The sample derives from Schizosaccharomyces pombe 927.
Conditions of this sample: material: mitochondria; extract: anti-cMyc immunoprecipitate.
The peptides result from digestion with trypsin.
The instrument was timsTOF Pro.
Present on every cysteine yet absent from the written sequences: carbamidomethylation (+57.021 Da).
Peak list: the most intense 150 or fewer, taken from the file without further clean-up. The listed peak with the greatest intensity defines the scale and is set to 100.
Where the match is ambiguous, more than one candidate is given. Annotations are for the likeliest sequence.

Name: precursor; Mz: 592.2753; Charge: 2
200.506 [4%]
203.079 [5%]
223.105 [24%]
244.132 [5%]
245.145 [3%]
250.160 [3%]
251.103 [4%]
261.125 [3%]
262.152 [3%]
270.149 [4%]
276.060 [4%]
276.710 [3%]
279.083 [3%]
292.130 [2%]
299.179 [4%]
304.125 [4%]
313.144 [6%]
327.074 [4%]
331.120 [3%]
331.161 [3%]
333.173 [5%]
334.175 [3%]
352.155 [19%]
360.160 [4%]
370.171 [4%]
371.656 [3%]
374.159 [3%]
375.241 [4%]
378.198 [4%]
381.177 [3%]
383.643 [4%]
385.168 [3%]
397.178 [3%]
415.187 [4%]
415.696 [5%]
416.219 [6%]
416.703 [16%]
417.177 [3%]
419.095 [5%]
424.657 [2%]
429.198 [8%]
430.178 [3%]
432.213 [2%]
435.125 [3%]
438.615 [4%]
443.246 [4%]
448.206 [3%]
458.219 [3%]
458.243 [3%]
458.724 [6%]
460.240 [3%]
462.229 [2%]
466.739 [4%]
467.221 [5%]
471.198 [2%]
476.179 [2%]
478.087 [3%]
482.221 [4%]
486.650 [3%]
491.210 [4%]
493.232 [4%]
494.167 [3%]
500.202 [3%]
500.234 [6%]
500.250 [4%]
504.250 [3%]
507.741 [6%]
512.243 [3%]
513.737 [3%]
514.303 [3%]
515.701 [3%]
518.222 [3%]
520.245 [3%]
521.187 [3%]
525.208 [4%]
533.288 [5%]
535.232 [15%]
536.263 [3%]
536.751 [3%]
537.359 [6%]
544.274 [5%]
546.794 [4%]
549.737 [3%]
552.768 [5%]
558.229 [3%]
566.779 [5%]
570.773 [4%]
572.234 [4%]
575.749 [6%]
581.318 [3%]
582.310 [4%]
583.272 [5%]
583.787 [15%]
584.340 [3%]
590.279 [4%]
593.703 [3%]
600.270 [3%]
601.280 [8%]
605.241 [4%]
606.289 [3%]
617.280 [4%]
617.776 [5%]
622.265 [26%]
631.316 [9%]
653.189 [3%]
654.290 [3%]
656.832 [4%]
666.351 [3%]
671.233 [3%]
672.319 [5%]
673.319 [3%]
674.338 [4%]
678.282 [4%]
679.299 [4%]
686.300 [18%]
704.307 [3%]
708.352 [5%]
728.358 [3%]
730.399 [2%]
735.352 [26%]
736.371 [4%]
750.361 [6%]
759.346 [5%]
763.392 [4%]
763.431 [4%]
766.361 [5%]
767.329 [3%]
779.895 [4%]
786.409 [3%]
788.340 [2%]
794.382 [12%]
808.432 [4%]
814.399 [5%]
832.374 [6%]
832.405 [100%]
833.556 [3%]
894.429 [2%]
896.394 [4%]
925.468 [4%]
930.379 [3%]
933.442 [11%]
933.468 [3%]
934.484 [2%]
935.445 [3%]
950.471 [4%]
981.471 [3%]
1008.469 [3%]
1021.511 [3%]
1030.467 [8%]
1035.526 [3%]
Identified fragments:
333.173  y3
448.206  y4
535.232  y5
622.265  y6
735.352  y7
832.405  y8
416.703  y8^2
933.442  y9
467.221  y9^2
251.103  b2
352.155  b3
244.132  y2-18
605.241  y6-17
814.399  y8-18
458.219  y9-18^2
458.724  y9-17^2
544.274  b5-18
631.316  b6-18
223.105  a2
583.272  p-18^2
500.234  int(PLSSD)
Top candidate: SYTPLSSDADK
Confidence: very strong
Competing matches: none found
PTMs: none
Calculated mass: 1182.5404 Da
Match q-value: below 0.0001
From protein: NADH-cytochrome b5 reductase 1 (cbr1, O74557)
Residues the ladder does not order: S1-Y2, A9-K11